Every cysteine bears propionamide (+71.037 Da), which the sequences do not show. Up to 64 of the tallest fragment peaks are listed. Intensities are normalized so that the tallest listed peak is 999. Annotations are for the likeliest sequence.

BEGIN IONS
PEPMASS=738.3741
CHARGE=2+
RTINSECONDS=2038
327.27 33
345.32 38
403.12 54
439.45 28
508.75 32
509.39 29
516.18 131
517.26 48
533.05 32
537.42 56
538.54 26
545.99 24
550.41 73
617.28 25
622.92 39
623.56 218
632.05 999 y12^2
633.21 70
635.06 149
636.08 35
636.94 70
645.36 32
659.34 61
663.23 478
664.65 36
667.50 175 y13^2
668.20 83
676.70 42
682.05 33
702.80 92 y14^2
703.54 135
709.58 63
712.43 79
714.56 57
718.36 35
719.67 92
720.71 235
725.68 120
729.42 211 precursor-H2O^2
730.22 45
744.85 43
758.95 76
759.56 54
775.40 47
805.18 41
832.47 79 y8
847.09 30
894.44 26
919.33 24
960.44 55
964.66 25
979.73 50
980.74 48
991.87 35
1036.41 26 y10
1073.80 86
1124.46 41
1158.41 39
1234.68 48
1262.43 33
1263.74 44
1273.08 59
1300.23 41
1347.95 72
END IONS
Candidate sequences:
1) AAAPEGFDSIKANGK	confident
Modifications: none
Theoretical neutral mass: 1474.7416 Da
Precursor error: -5.4 ppm
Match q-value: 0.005
Observed mass: 1474.734 Da
Residues whose order the peaks leave open: P4-E5, G6-F7, D8-K15

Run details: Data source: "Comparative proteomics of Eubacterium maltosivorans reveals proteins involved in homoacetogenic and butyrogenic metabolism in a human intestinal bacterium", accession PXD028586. Organism: Eubacterium maltosivorans. The peptides result from digestion with trypsin. The spectra come from LTQ Orbitrap, and fragmentation was by CID. Expect fragment mass errors of up to 0.5 m/z.